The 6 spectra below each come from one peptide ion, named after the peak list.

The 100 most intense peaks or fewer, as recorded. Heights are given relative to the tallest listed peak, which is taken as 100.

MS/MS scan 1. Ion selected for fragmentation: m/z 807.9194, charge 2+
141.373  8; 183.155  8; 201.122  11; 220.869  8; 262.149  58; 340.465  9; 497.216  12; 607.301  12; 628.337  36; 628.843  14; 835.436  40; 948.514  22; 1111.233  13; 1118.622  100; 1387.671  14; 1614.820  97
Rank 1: DLMHGLITLMLDSR [probable]
Theoretical neutral mass: 1613.8269 Da | Bond coverage: 5 of 13 | Residues whose order the peaks leave open: D1-M3, G5-L6, T8-D12, S13-R14
Labelled peaks: {"1118.622": "y(10)+", "1614.820": "p+", "262.149": "y(2)+", "835.436": "y(7)+", "628.337": "y(11)++", "948.514": "y(8)+", "628.843": "y(11)++ isotope", "497.216": "b(4)+", "201.122": "a(2)+"}

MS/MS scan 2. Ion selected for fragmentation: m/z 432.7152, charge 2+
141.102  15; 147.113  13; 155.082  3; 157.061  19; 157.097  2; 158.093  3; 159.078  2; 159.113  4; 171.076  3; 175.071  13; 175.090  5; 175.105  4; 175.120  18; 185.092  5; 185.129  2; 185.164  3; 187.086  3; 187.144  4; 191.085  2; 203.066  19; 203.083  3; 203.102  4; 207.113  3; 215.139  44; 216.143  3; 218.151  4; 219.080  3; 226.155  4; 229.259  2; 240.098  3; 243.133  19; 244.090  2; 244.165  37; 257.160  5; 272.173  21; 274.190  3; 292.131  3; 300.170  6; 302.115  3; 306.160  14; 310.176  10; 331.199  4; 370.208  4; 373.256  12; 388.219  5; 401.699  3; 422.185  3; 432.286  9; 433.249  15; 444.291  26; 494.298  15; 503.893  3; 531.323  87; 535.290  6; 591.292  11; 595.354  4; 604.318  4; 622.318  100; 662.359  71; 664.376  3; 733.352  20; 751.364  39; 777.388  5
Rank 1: SDMSAVVR [secure]
Theoretical neutral mass: 863.4171 Da | Bond coverage: 7 of 7 | Residues whose order the peaks leave open: none
Labelled peaks: {"531.323": "y(5)+", "662.359": "y(6)+", "444.291": "y(4)+", "203.066": "b(2)+", "175.120": "y(1)+", "175.071": "a(2)+", "373.256": "y(3)+", "777.388": "y(7)+", "257.160": "y(2)-NH3+", "274.190": "y(2)+", "158.093": "y(1)-NH3+"}

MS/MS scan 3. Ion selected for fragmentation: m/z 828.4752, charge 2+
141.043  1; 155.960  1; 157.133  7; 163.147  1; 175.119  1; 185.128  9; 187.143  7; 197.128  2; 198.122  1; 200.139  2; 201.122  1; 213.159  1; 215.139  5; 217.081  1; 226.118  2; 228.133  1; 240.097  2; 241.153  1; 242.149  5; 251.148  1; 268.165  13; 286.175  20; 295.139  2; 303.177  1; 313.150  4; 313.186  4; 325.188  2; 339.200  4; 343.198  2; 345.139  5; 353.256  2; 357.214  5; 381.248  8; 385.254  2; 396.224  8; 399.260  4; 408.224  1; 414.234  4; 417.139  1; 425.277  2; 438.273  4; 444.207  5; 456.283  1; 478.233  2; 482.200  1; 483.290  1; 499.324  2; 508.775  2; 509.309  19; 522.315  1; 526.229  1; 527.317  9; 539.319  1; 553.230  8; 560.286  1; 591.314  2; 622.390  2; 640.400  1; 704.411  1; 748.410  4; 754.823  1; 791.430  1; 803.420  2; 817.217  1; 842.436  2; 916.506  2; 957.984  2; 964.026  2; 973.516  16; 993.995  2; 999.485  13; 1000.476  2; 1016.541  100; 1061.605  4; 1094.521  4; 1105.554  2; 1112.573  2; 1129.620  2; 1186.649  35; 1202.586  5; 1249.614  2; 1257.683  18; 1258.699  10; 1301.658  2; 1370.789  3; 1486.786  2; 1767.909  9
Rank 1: AITIAGIPQSIIECVK [secure]
Theoretical neutral mass: 1654.9328 Da | Bond coverage: 9 of 15 | Residues whose order the peaks leave open: A1-I2, P8-Q9, S10-I11, E13-K16
Labelled peaks: {"1016.541": "y(9)+", "1186.649": "y(11)+", "286.175": "b(3)+", "509.309": "b(6)-H2O+", "1257.683": "y(12)+", "268.165": "b(3)-H2O+", "527.317": "b(6)+", "185.128": "b(2)+", "381.248": "b(4)-H2O+", "396.224": "internal GIPQ", "157.133": "a(2)+", "187.143": "internal IT-CO", "242.149": "internal IAG", "215.139": "internal IT", "399.260": "b(4)+", "339.200": "internal IPQ", "313.150": "internal PQS", "478.233": "y(4)+", "591.314": "y(5)+", "197.128": "internal IT-H2O", "226.118": "internal PQ", "622.390": "b(7)-H2O+", "343.198": "internal TIAG", "1129.620": "y(10)+", "499.324": "a(6)+", "508.775": "y(9)++", "295.139": "internal PQS-H2O", "791.430": "y(7)+", "640.400": "b(7)+", "539.319": "internal PQSII", "198.122": "internal PQ-CO", "201.122": "internal SI"}

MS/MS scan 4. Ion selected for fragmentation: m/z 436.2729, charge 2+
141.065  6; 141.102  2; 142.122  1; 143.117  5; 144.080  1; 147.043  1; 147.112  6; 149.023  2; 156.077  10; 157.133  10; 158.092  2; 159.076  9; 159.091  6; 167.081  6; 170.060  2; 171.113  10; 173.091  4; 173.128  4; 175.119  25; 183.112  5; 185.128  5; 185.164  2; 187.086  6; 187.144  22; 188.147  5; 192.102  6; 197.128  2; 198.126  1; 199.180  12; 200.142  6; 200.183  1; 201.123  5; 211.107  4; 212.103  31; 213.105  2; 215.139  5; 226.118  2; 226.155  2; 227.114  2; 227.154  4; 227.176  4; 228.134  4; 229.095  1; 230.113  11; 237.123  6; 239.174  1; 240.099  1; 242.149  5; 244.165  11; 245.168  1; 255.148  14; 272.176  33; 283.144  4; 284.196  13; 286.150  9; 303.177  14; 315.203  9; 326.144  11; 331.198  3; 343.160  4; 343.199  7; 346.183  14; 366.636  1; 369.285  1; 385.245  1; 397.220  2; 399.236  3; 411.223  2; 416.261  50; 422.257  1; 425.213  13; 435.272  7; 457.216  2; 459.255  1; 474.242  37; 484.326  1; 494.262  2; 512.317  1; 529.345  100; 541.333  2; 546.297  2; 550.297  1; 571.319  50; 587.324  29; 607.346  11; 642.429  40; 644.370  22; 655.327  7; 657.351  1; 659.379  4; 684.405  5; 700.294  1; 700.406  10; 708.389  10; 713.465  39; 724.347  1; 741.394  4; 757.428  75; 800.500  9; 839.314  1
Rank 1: ASAIIIQR [secure]
Theoretical neutral mass: 870.5287 Da | Bond coverage: 7 of 7 | Residues whose order the peaks leave open: none
Labelled peaks: {"529.345": "y(4)+", "416.261": "y(3)+", "642.429": "y(5)+", "713.465": "y(6)+", "212.103": "b(3)-H2O+", "175.119": "y(1)+", "303.177": "y(2)+", "230.113": "b(3)+", "159.076": "b(2)+", "286.150": "y(2)-NH3+", "800.500": "y(7)+", "315.203": "a(4)+", "343.199": "b(4)+", "141.065": "b(2)-H2O+", "399.236": "y(3)-NH3+", "158.092": "y(1)-NH3+", "213.105": "b(3)-H2O+ isotope", "385.245": "internal SAII", "512.317": "y(4)-NH3+"}

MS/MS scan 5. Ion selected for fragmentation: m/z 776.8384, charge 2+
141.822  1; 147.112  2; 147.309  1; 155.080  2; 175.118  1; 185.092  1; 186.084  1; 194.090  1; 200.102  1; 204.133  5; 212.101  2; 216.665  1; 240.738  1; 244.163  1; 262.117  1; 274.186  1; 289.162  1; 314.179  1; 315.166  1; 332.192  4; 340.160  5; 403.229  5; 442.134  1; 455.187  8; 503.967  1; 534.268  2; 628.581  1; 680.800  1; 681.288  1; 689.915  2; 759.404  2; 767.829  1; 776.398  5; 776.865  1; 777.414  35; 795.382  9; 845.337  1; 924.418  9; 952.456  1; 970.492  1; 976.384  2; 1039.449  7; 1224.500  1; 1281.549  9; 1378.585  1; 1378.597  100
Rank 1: SSPGGQDEGGFMAQGK [secure]
Theoretical neutral mass: 1551.6624 Da | Bond coverage: 10 of 15 | Residues whose order the peaks leave open: G4-Q6, G9-F11
Labelled peaks: {"1378.597": "y(14)+", "1281.549": "y(13)+", "795.382": "y(8)+", "924.418": "y(9)+", "455.187": "internal PGGQD", "1039.449": "y(10)+", "340.160": "internal PGGQ", "204.133": "y(2)+", "403.229": "y(4)+", "332.192": "y(3)+", "534.268": "y(5)+", "147.112": "y(1)+", "212.101": "internal PGG", "155.080": "internal PG", "314.179": "y(3)-H2O+", "681.288": "y(14)-NH3++", "767.829": "p-H2O++", "680.800": "y(14)-H2O++", "315.166": "y(3)-NH3+", "200.102": "internal AQ", "262.117": "internal GGF", "185.092": "internal SP"}

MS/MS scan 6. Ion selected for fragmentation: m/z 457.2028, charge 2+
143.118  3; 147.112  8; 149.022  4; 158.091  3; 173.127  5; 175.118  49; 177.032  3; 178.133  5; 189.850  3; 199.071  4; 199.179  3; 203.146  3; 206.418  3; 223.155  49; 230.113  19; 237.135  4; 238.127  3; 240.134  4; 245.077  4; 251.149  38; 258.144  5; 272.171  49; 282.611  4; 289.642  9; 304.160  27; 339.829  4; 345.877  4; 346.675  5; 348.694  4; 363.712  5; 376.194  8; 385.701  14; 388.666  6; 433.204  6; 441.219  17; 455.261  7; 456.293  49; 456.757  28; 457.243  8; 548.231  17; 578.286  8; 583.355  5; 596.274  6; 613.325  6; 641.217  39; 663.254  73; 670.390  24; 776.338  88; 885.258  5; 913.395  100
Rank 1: HLDDEER [secure]
Theoretical neutral mass: 912.3937 Da | Bond coverage: 6 of 6 | Residues whose order the peaks leave open: none
Labelled peaks: {"913.395": "p+", "776.338": "y(6)+", "663.254": "y(5)+", "223.155": "a(2)+", "175.118": "y(1)+", "251.149": "b(2)+", "304.160": "y(2)+", "548.231": "y(4)+", "433.204": "y(3)+", "245.077": "internal DE", "158.091": "y(1)-NH3+"}

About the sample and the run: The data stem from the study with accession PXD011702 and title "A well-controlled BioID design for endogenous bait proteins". Taxonomy: Homo sapiens. Enzyme: trypsin. Mass spectrometer used: Q Exactive. Charge deconvolution was applied to those fragments whose charge was readable.